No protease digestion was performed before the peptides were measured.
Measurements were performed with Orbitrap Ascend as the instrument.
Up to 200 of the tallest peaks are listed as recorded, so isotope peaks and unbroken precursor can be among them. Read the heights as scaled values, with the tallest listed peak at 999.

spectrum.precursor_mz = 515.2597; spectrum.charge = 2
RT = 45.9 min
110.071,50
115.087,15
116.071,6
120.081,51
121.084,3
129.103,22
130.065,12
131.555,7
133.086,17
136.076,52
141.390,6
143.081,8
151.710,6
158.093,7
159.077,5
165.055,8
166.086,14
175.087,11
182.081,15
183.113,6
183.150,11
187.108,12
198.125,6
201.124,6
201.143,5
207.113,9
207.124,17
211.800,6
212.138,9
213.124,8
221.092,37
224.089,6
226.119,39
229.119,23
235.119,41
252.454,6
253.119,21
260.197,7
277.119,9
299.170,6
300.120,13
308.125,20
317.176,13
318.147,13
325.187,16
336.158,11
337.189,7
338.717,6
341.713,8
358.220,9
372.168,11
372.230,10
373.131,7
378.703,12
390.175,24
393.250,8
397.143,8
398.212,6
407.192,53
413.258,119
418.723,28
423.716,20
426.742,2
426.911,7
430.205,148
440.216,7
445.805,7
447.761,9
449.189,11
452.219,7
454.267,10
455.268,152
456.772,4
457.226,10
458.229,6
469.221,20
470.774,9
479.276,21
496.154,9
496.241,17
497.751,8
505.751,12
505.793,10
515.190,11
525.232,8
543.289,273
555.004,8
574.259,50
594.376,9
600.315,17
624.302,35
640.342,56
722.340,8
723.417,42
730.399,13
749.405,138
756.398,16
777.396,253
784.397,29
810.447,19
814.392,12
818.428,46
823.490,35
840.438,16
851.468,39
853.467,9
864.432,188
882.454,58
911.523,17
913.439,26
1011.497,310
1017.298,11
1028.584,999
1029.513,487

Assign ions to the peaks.
y1 at 166.086 | y2 at 253.119 | y3 at 390.175 | y5 at 600.315 | b4 at 430.205 | b5 at 543.289 | b6 at 640.342 | b7 at 777.396 | b8 at 864.432 | y3-H2O at 372.168 | y4-H2O at 469.221 | b8-H2O(2+) at 423.716 | a7 at 749.405 | p at 1029.513 | Imm-H at 110.071 | Imm-F at 120.081 | Imm-F isotope at 121.084

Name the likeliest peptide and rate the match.
1. RSADLPHSF (prob. 0.99)
Likely interfering peptide: PSDPVQPQY (2+), giving y1 at 182.081 | b3 at 300.120 | y3 at 407.192 | b5 at 496.241 | b6 at 624.302